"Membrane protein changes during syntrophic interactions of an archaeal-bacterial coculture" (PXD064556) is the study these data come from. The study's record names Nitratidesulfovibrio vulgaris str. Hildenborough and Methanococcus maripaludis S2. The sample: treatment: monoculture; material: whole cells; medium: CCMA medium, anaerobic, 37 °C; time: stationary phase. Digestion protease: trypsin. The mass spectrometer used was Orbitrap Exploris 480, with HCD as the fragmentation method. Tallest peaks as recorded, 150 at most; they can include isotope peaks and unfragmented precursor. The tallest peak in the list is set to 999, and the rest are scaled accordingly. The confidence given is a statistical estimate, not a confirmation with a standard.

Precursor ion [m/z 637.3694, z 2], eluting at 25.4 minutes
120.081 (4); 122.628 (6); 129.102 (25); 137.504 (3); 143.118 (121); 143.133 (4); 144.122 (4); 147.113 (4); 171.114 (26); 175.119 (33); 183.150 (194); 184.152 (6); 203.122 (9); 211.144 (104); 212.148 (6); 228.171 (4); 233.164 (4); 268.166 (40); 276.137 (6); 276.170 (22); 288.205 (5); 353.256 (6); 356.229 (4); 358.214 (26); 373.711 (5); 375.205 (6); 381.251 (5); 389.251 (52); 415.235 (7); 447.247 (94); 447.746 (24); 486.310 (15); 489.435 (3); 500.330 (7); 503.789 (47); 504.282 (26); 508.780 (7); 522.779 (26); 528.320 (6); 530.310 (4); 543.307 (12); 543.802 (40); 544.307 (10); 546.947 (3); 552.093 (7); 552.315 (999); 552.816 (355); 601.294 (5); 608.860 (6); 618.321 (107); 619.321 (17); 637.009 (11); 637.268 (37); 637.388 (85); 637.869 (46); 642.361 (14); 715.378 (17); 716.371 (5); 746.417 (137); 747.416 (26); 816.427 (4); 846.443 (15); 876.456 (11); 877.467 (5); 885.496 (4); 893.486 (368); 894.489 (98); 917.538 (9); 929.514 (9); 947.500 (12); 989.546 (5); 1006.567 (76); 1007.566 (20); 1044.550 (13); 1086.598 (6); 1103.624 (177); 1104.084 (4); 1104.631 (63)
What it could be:
1. GIPIFKNDTLR (0.99)
Modifications: none
Molecular formula: C58H96N16O16
Calculated monoisotopic mass: 1272.7190 Da
Mass error: +4.1 ppm
Matched intensity: 89%
Bond coverage: 10 of 10
From protein: CBS domain-containing protein (MMP1016, Q6LYH5)
Neutral mass: 1272.724 Da
Order taken from the database: none
Fragment assignments: 552.315 -> y9²⁺, 893.486 -> y7, 552.816 -> y9²⁺ isotope, 183.150 -> internal IP-CO, 1103.624 -> y9, 746.417 -> y6, 143.118 -> a2, 618.321 -> y5, 211.144 -> internal IP, 894.489 -> y7 isotope, 447.247 -> y7²⁺, 1006.567 -> y8, 1104.631 -> y9 isotope, 389.251 -> y3, 503.789 -> y8²⁺, 268.166 -> b3, 543.802 -> y9-NH3²⁺, 175.119 -> y1, 747.416 -> y6 isotope, 171.114 -> b2, 504.282 -> y4, 358.214 -> internal PIF, 447.746 -> y7²⁺ isotope, 276.170 -> internal FK, 1007.566 -> y8 isotope, 715.378 -> internal PIFKND, 619.321 -> y5 isotope, 486.310 -> internal PIFK, 543.307 -> y9-H2O²⁺, 876.456 -> y7-NH3, 544.307 -> y9-NH3²⁺ isotope, 184.152 -> internal IP-CO isotope, 608.860 -> y10²⁺, 212.148 -> internal IP isotope, 353.256 -> a4, 1086.598 -> y9-NH3, 528.320 -> b5, 288.205 -> y2, 601.294 -> y5-NH3, 877.467 -> y7-NH3 isotope, 373.711 -> y6²⁺, 381.251 -> b4, 989.546 -> y8-NH3, 120.081 -> imm F, 144.122 -> a2 isotope
Likely interfering peptide: MVPTGFPNVNAK (2+, m/z 637.83): 147.113 -> y1, 642.361 -> y6, 846.443 -> y8, 947.500 -> y9, 1044.550 -> y10